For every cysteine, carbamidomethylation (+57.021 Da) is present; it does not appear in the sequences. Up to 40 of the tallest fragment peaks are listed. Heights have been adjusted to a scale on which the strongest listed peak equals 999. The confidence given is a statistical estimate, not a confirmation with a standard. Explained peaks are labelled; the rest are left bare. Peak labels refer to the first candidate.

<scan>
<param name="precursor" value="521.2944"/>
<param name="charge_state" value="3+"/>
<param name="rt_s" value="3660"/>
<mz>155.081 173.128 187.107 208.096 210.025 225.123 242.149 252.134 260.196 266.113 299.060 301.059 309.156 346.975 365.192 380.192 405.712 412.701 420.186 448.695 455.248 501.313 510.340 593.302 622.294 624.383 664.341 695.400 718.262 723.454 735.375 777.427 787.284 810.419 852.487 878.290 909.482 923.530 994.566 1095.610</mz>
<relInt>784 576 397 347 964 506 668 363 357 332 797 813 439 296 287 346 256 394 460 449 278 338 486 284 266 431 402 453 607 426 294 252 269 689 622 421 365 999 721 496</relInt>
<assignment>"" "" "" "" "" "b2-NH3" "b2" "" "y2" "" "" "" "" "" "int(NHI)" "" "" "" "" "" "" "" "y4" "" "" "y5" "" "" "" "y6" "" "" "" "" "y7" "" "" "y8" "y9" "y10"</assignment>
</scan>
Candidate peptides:
* LQGPATAAEVNHILK [0.99]
Mods: none; Calculated mass: 1560.8624 Da; Matched intensity: 32%; Bond coverage: 9 of 14; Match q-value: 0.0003; Protein match: Glycerol-3-phosphate dehydrogenase [NAD(+)] (LOC100136539, Q98SJ9); Position in protein: 298-312; Measured neutral mass: 1560.861 Da; Order taken from the database: L1-Q2, G3-A5, H12-I13, L14-K15

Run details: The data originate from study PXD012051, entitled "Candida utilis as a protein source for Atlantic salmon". The sample comes from Salmo salar. Sample details: material: blood plasma. Proteolysis was carried out with trypsin. The data come from Q Exactive.